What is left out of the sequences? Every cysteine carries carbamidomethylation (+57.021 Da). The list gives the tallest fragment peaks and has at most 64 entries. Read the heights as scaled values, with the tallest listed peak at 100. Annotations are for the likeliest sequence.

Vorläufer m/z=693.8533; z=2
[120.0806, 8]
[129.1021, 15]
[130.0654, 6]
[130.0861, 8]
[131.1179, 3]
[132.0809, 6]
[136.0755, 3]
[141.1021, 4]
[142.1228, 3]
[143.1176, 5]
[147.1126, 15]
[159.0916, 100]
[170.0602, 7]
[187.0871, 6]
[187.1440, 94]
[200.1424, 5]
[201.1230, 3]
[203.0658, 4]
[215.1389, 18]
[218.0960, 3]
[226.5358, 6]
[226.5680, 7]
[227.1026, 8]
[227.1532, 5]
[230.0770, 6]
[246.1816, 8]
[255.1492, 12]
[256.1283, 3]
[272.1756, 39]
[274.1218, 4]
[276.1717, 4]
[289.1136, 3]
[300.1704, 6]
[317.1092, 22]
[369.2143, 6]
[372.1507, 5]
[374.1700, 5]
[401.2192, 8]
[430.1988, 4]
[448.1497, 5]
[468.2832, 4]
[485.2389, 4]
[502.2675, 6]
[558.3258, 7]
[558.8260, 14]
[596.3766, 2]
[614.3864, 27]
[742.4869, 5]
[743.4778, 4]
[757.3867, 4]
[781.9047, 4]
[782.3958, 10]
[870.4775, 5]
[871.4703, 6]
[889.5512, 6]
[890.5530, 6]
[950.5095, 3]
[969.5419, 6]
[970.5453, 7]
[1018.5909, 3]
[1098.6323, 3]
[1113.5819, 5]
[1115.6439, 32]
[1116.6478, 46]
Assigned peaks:
ion	m/z
y1	147.1126
y8	950.5095
y9	1113.5819
b2	274.1218
y1-H2O	129.1021
y1-NH3	130.0861
imm F	120.0806
imm Y	136.0755
Plausible peptides:
1) ICYALTEIFEK (confidence 0.90)
Modifications: only the fixed ones
Precursor mass error: +1.4 ppm
Intensity explained: 9%
Cleavages seen: 3 of 10
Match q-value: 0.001
Species: Fervidobacterium pennivorans
Residues the ladder does not order: I1-C2, A4-E10
Looks chimeric with: TLWISDNMPEFKPSALVK, charge 3, m/z 692.70; its peaks: b2 215.1389, y2 246.1816, b3 401.2192, y6 614.3864, y7 742.4869, y8 889.5512, y9 1018.5909, y10 1115.6439

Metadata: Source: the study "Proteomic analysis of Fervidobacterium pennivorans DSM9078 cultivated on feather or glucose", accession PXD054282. This sample is of Fervidobacterium pennivorans DSM 9078 origin. Digestion of the proteins employed trypsin. Data were collected on Orbitrap Exploris 480.